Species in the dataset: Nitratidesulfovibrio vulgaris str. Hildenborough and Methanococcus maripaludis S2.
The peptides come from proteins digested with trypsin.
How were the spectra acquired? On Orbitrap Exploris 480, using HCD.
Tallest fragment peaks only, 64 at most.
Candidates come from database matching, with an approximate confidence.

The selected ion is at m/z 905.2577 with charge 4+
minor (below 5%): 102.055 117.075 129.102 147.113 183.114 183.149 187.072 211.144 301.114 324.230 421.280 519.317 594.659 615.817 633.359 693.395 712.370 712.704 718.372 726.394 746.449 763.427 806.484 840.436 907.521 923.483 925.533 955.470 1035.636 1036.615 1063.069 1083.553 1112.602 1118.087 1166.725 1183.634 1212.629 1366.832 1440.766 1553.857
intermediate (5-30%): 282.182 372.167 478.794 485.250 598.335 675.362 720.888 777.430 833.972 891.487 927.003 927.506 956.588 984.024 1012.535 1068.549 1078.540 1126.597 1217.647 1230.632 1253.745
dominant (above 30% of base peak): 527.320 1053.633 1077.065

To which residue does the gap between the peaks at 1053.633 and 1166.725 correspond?
A difference of 113.092 is observed; it matches leucine or isoleucine (L/I), residue mass 113.084.

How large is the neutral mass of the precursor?
It is 3617.002 Da, since (m/z − 1.00728) × 4 gives that value.

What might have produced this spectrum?
YAHLIQNDKFPIILDANGEVLSLPPIINGTLTK
Reliability: 99%

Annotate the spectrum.
y1 +K (147.113); y5 (519.317); y6 +N (633.359); y7 +I (746.449); y9 +PI (956.588); y9++ (478.794); y10 +P (1053.633); y10++ (527.320); y11 +L (1166.725); y12 +S (1253.745); y13 +L (1366.832); b3 +YAH (372.167); b4 +L (485.250); b5 +I (598.335); b6 +Q (726.394); b7 +N (840.436); b8 +D (955.470); b9 +K (1083.553); b10 +F (1230.632); b10++ (615.817); b12 +PI (1440.766); b12++ (720.888); b13 +I (1553.857); b13++ (777.430); b14++ +L (833.972); b15++ +D (891.487); b15+++ (594.659); b16++ +A (927.003); b17++ +N (984.024); b18++ +G (1012.535); b18+++ (675.362); b19++ +E (1077.065); b19+++ (718.372); b20++ +V (1126.597); y1-H2O (129.102); y10-H2O (1035.636); y10-NH3 (1036.615); b10-H2O (1212.629); b12-NH3++ (712.370); b19-NH3++ (1068.549); b20-NH3++ (1118.087); b22-H2O++ (1217.647); int PI-CO (183.149); int DA (187.072); int PI (211.144); int DAN (301.114); int PII (324.230); int LPPI (421.280); imm(E) (102.055); b16++ iso1 (927.506)